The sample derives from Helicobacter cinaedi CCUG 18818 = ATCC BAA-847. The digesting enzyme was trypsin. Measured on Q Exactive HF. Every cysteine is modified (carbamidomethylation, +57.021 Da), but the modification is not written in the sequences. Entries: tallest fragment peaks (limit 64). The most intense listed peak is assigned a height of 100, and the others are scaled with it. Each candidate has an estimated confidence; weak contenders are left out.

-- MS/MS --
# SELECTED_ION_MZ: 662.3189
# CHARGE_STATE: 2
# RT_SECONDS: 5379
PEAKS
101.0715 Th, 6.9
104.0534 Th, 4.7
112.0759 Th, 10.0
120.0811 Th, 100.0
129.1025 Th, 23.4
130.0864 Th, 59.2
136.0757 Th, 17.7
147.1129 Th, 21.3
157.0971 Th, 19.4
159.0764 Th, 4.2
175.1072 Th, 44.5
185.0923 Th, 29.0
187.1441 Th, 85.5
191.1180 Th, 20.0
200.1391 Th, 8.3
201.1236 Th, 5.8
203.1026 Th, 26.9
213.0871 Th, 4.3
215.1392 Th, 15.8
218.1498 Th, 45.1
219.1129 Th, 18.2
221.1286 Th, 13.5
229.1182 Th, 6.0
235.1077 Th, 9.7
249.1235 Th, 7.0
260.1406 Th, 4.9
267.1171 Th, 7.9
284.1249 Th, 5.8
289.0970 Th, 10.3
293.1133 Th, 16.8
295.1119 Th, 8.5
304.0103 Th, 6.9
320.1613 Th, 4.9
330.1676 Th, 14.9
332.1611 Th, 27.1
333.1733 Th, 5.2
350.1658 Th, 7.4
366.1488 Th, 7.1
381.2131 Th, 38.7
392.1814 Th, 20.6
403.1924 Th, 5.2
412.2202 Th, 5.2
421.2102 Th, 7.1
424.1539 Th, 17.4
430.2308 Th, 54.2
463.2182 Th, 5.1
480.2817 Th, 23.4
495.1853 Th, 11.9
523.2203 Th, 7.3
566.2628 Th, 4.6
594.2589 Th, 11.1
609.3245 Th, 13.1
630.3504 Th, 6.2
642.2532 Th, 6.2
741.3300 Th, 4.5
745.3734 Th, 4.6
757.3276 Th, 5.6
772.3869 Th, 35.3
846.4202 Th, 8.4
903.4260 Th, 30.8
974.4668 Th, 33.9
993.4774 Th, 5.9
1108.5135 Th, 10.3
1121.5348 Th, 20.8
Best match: TTFAMYEVYAK - very strong, 99%
PTMs: none; Formula: C62H90N12O18S; Explained intensity: 69%; Bonds covered: 9 of 10; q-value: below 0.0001; Organism: Helicobacter cinaedi; Observed mass: 1322.623 Da; Residues whose order the peaks leave open: none
Peak assignments:
y1: 147.11
y2: 218.15
y3: 381.21
y4: 480.28
y5: 609.32
y6: 772.39
y7: 903.43
y8: 974.47
y9: 1121.53
b2: 203.10
b4: 421.21
y1-H2O: 129.10
y1-NH3: 130.09
y2-H2O: 200.14
y2-NH3: 201.12
b2-H2O: 185.09
b3-H2O: 332.16
a2: 175.11
int FA-CO: 191.12
int FA: 219.11
int TF-CO: 221.13
int EV: 229.12
int YA: 235.11
int TF: 249.12
int MY-CO: 267.12
int YE: 293.11
int MY: 295.11
int TFA: 320.16
int AMY: 366.15
int YEV: 392.18
int MYE: 424.15
int EVYA: 463.22
int MYEV: 523.22
immonium M: 104.05
immonium F: 120.08
immonium Y: 136.08